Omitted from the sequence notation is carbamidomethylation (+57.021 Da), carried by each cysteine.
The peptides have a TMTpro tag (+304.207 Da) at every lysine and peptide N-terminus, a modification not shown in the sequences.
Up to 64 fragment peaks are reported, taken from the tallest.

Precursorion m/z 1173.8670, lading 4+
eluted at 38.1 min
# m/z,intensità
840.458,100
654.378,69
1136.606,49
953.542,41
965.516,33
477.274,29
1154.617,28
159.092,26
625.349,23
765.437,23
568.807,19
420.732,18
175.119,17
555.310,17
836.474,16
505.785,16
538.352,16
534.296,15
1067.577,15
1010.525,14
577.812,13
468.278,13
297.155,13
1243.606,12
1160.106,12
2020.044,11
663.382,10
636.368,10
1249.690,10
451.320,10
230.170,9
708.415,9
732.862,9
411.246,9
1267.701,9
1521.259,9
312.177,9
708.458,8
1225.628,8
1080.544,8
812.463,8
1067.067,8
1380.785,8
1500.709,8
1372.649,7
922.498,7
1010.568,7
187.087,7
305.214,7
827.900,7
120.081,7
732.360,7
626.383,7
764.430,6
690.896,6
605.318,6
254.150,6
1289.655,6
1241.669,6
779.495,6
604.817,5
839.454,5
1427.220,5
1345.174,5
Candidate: YSVWIGGSILASLSTFQQMWISKQEYDEAGPSIVHR
ID confidence: confident, 99%
Competing matches: none
Monoisotopic mass: 4691.4343 Da | Share of listed intensity explained: 70% | Cleavages seen: 28 of 35 | Residues whose order the peaks leave open: A11-L13, S14-T15, F16-Q17, S22-K23, P31-I33
Marked peaks:
m/z 175.119: y1
m/z 312.177: y2
m/z 411.246: y3
m/z 708.415: y6
m/z 765.437: y7
m/z 836.474: y8
m/z 965.516: y9
m/z 1080.544: y10
m/z 1243.606: y11
m/z 1372.649: y12
m/z 1500.709: y13
m/z 2020.044: y15
m/z 1010.525: y15²⁺
m/z 1067.067: y16²⁺
m/z 1160.106: y17²⁺
m/z 1225.628: y18²⁺
m/z 1289.655: y19²⁺
m/z 1427.220: y21²⁺
m/z 1521.259: y23²⁺
m/z 468.278: b1
m/z 555.310: b2
m/z 654.378: b3
m/z 840.458: b4
m/z 953.542: b5
m/z 1010.568: b6
m/z 1067.577: b7
m/z 1154.617: b8
m/z 1267.701: b9
m/z 1380.785: b10
m/z 1345.174: y20-NH3²⁺
m/z 636.368: b3-H2O
m/z 1136.606: b8-H2O
m/z 1249.690: b9-H2O
m/z 626.383: a3
m/z 812.463: a4
m/z 120.081: Imm-F
m/z 159.092: Imm-W
m/z 305.214: tag ion

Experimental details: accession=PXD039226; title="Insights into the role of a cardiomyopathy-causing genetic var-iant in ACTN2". The analysed material came from Mus musculus. Experimental condition: strain: C57BL/6J; material: embryonic heart ventricle; time: embryonic day 15.5; multiplexed genotypes: wild type and homozygous Actn2 p.Met228Thr (6 each). Enzymatic digestion was performed using trypsin. Acquisition was done on Q Exactive HF.